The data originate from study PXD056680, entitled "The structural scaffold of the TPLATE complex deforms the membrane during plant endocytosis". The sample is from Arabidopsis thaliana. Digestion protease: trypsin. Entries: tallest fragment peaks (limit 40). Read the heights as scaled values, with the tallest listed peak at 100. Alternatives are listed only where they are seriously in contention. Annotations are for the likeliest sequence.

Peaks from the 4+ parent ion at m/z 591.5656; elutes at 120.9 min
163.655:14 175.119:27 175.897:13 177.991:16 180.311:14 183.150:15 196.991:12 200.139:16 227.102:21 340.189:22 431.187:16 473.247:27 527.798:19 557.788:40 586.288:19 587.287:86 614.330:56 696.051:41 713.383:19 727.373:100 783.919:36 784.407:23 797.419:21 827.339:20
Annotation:
y1: 175.119
y5: 473.247
y6: 587.287
y8: 797.419
b8²⁺: 557.788
b9²⁺: 614.330
b11²⁺: 727.373
b12²⁺: 783.919
int(PE): 227.102
int(IPE): 340.189
ID: TDRE(cam)LKWQIPEIPLNGSPGR
P(correct): 15%
Not ruled out: TD(cam)RELKWQIPEIPLNGSPGR, 5%; (cam)-TDRELKWQIPEIPLNGSPGR, 5%
The site of the modification is ambiguous.
Measured neutral mass: 2362.233 Da